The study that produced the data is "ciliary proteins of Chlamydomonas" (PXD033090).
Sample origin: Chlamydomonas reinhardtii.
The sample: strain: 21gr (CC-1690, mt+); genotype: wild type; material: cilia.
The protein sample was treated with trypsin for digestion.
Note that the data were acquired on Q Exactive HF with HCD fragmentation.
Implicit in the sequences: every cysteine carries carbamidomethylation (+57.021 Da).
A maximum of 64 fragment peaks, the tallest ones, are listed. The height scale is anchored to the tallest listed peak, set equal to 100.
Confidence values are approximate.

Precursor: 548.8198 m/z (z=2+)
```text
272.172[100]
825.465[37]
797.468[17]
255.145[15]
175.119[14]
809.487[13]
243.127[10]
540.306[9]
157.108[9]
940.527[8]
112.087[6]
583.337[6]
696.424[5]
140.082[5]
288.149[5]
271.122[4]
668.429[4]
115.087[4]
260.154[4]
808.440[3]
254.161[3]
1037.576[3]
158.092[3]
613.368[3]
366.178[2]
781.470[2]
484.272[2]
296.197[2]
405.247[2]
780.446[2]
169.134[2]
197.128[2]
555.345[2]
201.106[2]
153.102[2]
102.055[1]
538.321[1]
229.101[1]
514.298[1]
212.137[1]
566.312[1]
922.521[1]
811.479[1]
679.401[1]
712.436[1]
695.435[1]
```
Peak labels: 102.055 = immonium E, 112.087 = immonium R-NH3, 157.108 = y1-H2O, 158.092 = y1-NH3, 169.134 = int PV-CO, 175.119 = y1, 197.128 = int PV, 201.106 = int MP-CO, 229.101 = int MP, 254.161 = y2-H2O, 255.145 = y2-NH3, 260.154 = a2, 271.122 = b2-NH3, 272.172 = y2, 288.149 = b2, 296.197 = int PVV, 405.247 = y7(2+), 484.272 = b4, 514.298 = y4, 538.321 = int PVVIE, 540.306 = precursor-NH3(2+), 555.345 = a5, 566.312 = b5-NH3, 583.337 = b5, 613.368 = y5, 668.429 = a6, 679.401 = b6-NH3, 696.424 = b6, 712.436 = y6, 797.468 = a7, 808.440 = b7-NH3, 809.487 = y7, 825.465 = b7, 922.521 = b8, 940.527 = y8
Best candidate: RMPVVIEPR
Conf.: very strong, 99%
Molecular formula: C48H85N15O12S
Monoisotopic mass: 1095.6223 Da
Precursor mass error: +2.5 ppm